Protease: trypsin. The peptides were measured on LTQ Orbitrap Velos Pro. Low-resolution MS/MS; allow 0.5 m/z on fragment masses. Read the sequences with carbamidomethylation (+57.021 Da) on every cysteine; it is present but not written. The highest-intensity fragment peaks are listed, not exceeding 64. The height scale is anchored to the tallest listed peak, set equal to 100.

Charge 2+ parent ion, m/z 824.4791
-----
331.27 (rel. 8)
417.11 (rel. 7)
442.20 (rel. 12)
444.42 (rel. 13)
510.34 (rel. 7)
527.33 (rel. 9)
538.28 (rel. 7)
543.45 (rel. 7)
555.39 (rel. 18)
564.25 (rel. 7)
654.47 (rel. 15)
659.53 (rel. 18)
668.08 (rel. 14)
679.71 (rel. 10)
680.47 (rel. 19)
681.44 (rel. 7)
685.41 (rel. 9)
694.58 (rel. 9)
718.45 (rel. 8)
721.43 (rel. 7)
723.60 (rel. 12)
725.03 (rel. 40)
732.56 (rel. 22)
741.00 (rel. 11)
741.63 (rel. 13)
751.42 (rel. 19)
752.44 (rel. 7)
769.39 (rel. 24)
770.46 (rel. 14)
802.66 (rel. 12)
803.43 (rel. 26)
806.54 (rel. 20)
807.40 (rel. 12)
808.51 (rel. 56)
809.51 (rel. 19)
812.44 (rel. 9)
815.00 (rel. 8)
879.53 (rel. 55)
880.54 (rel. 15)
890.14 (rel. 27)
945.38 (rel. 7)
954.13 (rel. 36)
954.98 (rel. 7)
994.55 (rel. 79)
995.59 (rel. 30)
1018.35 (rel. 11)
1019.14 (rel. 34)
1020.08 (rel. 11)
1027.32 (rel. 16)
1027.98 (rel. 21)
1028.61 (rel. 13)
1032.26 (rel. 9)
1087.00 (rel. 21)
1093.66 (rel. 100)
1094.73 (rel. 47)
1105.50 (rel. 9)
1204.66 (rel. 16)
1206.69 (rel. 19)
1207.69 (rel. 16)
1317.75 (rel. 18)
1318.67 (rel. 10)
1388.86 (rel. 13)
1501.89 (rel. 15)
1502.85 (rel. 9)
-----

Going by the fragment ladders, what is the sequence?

Precursor m/z 824.4791, charge 2+, neutral mass 1646.944 Da.

y fragments, read from the C-terminus, starting with one water and one proton (19.018):
y ion 331.27: +312.25 = maybe R + R
y ion 444.42: +113.15 = L/I
y ion 543.45: +99.03 = V
y ion 680.47: +137.02 = H
y ion 808.51: +128.04 = a gap consistent with K/Q, or A + G
y ion 879.53: +71.02 = A
y ion 994.55: +115.02 = D
y ion 1093.66: +99.11 = V
y ion 1206.69: +113.03 = L/I
The last y ion falls 441.26 short of MH+, which corresponds to a gap that this step does not resolve

Start at 1.007 (a proton) and follow the b series from the N-terminus:
b ion 442.20: +441.19 = a gap that this step does not resolve
b ion 555.39: +113.19 = L/I
b ion 654.47: +99.08 = V
b ion 769.39: +114.92 = D
b ion 1105.50: +336.11 = a gap that this step does not resolve
b ion 1204.66: +99.16 = V
b ion 1317.75: +113.09 = L/I
b ion 1388.86: +71.11 = A
b ion 1501.89: +113.03 = L/I
Delta mass, final b ion to full peptide (MH+ minus water): 128.05 = K/Q

The steps fix [441.19]LVDA[128.04]HVLAL(K/Q), where a mass stands for residues that they leave open. Read L as L or I.

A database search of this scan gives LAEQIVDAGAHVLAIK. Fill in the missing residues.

LAEQ weighs 441.222, for the gap of 441.19.
GA weighs 128.059, for the gap of 128.04.
Total: 1646.936 Da calculated, 1646.944 Da from the precursor.

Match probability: 0.99
Assignments: y3 +AIK 331.27, y4 +L 444.42, y5 +V 543.45, y6 +H 680.47, y8 +GA 808.51, y9 +A 879.53, y10 +D 994.55, y11 +V 1093.66, y12 +I 1206.69, y13²⁺ +Q 668.08, y14²⁺ +E 732.56, b4 442.20, b5 +I 555.39, b6 +V 654.47, b7 +D 769.39, b11 1105.50, b12 +V 1204.66, b13 +L 1317.75, b14 +A 1388.86, b15 +I 1501.89, y14-H2O²⁺ 723.60, b5-NH3 538.28, a5 527.33, a8 812.44, b7-H2O or y7 751.42, y6+i 681.44, b7+i 770.46, y8+i 809.51, y9+i 880.54, y10+i 995.59, y11+i 1094.73, y12+i 1207.69, b13+i 1318.67, b15+i 1502.85